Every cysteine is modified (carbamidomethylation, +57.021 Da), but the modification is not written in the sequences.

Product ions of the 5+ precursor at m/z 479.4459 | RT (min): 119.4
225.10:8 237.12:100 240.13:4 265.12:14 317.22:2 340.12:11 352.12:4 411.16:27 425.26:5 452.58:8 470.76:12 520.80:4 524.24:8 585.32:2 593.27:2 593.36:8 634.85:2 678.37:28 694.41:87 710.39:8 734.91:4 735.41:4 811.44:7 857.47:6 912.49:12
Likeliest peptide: SHDALSENALSVEKTTGEVHLR
ID confidence: 0.99
Modified residues: none
Precursor error: -2.1 ppm
Matched intensity: 37%
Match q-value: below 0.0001
Source protein: Large ribosomal subunit protein bL32 (rpmF, Q88LL9)
Protein positions: 18-39
Stretches of unproven order: S1-H2, S6-A9, G17-V19, H20-R22
Labelled peaks: 225.10 (b2+); 340.12 (b3+); 411.16 (b4+); 425.26 (y3+); 452.58 (y12+++); 520.80 (y9++); 524.24 (b5+); 585.32 (y10++); 593.27 (b6-H2O+); 634.85 (y11++); 678.37 (y12++); 710.39 (y6+); 734.91 (y13++); 735.41 (y13++ isotope); 811.44 (y7+); 912.49 (y8+)

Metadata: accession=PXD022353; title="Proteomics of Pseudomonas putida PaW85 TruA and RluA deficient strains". Organism of origin: Pseudomonas putida KT2440. The protease here was trypsin. The mass spectrometer was LTQ Orbitrap XL.